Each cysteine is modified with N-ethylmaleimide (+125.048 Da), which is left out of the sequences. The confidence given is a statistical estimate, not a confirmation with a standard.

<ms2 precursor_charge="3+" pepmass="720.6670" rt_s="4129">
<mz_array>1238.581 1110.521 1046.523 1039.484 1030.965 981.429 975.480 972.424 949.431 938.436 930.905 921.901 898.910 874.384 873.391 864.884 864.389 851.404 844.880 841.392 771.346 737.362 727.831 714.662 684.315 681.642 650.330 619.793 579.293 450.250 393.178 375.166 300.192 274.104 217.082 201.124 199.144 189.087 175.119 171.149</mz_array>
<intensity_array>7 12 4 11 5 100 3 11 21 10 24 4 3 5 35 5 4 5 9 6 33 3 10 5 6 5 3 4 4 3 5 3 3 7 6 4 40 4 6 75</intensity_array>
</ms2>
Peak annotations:
175.119 → y1+ +R
450.250 → y3+ +M[Oxidation]K
579.293 → y4+ +E
650.330 → y5+ +A
737.362 → y6+ +S
851.404 → y7+ +N
938.436 → y8+ +S
1039.484 → y9+ +T
1110.521 → y10+ +A
1238.581 → y11+ +Q
619.793 → y11++
684.315 → y12++ +E
727.831 → y13++ +S
771.346 → y14++ +S
844.880 → y15++ +F
873.391 → y16++ +G
930.905 → y17++ +D
981.429 → y18++ +T
1030.965 → y19++ +V
199.144 → b2+ +VV
300.192 → b3+ +T
975.480 → y9-CH4SO+
1046.523 → y10-CH4SO+
841.392 → y16-CH4SO++
864.389 → y16-H2O++
864.884 → y16-NH3++
898.910 → y17-CH4SO++
921.901 → y17-H2O++
949.431 → y18-CH4SO++
972.424 → y18-H2O++
171.149 → a2+
714.662 → p-H2O+++
189.087 → int(TS)
201.124 → int(VT)
217.082 → int(TD)
274.104 → int(TDG)
Candidates, best first:
1. VVTDGFSSEQATSNSAEM[Oxidation]KR (confidence 99%)
Modified residues: oxidation on M18 | Calculated monoisotopic mass: 2158.9801 Da | Share of listed intensity explained: 96% | Bonds covered: 18 of 19 | From protein: NAD(+) hydrolase sarm1 (Sarm, Q6IDD9) | Position in protein: 161-180 | Species: Drosophila melanogaster | Residues whose order the peaks leave open: M18-K19

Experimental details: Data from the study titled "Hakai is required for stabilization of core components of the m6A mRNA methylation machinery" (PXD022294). The sample was sourced from Drosophila melanogaster. Conditions of this sample: strain: S2R+; material: cells; genotype: control knockdown (lacZ dsRNA). Digested with trypsin. Instrument: Q Exactive Plus; fragmentation: HCD.